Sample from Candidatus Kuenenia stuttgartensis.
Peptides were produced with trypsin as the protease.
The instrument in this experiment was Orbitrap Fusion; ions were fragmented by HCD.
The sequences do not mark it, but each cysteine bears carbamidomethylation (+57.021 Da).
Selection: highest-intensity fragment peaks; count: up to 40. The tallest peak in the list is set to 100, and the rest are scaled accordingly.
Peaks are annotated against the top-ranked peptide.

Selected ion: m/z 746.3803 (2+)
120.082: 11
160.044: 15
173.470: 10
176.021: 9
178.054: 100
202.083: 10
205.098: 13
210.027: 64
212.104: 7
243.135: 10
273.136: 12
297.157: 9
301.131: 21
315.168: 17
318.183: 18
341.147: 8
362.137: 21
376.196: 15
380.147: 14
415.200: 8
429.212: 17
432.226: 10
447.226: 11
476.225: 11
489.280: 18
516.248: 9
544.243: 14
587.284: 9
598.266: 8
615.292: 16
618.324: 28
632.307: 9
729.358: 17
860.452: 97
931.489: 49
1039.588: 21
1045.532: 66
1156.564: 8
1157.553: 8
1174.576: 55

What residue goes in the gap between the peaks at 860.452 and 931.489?
The match is alanine (A): gap 71.037, residue mass 71.037.

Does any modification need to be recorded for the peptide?
None.

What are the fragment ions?
120.08: imm(F), 202.08: int(NS), 205.10: b2, 243.14: int(IE), 297.16: int(INS-H2O), 315.17: int(INS), 318.18: b3, 376.20: y3, 429.21: b4-H2O, 447.23: b4, 489.28: y4, 544.24: b5-NH3, 618.32: y5, 632.31: b6, 729.36: y6-H2O, 860.45: y7, 931.49: y8, 1045.53: y9, 1156.56: y10-H2O, 1157.55: y10-NH3, 1174.58: y10

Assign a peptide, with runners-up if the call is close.
FGIENAIEEINSR [90%]

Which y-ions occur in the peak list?
y3, y4, y5, y7, y8, y9 and y10.

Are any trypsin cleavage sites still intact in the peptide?
There are none.

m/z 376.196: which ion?
The peak at m/z 376.196 comes from y3, that is, the last 3 residues (NSR), charge 1+.